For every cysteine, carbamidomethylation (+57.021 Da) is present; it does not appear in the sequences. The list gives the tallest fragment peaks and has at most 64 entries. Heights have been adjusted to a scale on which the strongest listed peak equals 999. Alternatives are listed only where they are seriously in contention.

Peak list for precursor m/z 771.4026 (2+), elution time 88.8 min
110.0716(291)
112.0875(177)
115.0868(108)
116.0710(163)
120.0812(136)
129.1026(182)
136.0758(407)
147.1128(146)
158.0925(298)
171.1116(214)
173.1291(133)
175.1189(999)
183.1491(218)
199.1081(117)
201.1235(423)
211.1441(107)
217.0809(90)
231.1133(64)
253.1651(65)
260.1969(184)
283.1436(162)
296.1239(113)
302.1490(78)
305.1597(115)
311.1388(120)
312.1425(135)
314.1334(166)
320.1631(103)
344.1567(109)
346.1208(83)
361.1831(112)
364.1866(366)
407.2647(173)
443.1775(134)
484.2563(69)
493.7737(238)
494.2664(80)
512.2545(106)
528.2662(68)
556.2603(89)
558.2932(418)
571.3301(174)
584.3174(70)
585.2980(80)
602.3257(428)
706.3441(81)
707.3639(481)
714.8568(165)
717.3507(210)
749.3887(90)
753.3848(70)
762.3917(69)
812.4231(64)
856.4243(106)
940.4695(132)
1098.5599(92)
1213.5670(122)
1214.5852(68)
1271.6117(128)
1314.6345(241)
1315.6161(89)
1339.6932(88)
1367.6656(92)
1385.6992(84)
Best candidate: LPTDEIRDQLGER - 99%
Monoisotopic mass: 1540.7845 Da | Explained intensity: 50% | Bond coverage: 8 of 12 | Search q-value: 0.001 | Order not shown by the fragments: T3-D4, I6-R7, Q9-L10, G11-E12
Fragment annotation: 175.1189: y1; 361.1831: y3; 602.3257: y5; 717.3507: y6; 493.7737: y8^2+; 558.2932: y9^2+; 714.8568: y12^2+; 211.1441: b2; 556.2603: b5; 940.4695: b8; 158.0925: y1-NH3; 344.1567: y3-NH3; 584.3174: y5-H2O; 585.2980: y5-NH3; 856.4243: y7-NH3; 1098.5599: y9-NH3; 1314.6345: y11-NH3; 706.3441: y12-NH3^2+; 183.1491: a2; 528.2662: a5; 762.3917: parent-H2O^2+; 171.1116: int(LG); 199.1081: int(PT); 217.0809: int(TD); 296.1239: int(PTD-H2O); 314.1334: int(PTD); 443.1775: int(PTDE); 112.0875: immonium R-NH3

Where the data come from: Sample species: Chlamydomonas reinhardtii. Sample details: strain: M32; genotype: wild type; material: isolated cilia. The proteins were cleaved with trypsin. Instrument: Q Exactive HF; fragmentation: HCD.